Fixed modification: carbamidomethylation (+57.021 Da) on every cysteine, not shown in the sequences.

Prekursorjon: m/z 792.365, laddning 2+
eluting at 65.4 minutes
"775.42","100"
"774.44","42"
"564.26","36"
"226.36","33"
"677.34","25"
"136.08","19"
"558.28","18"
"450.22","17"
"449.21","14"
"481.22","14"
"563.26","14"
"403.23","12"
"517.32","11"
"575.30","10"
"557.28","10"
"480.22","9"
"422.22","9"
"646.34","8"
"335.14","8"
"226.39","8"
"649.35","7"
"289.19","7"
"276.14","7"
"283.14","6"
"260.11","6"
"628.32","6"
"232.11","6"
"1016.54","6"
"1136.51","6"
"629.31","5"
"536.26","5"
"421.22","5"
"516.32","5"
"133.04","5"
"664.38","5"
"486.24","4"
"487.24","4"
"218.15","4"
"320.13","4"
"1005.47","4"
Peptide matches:
- SSYPGQITGNMICVG | 60%
Measured neutral mass: 1582.715 Da
Annotated peaks:
* 136.08 = Imm-Y
* 335.14 = y3
* 1136.51 = b11
* 133.04 = Imm-C(cam)
* 320.13 = b3-H2O
* 1005.47 = b10

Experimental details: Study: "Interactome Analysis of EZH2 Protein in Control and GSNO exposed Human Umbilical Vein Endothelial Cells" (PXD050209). Organism of origin: Homo sapiens. The sample: strain: HUVEC; material: endothelial cell lysate; extract: EZH2 immunoprecipitate. Digestion of the proteins employed trypsin. Spectra were acquired by HCD fragmentation; the instrument was Orbitrap Exploris 240.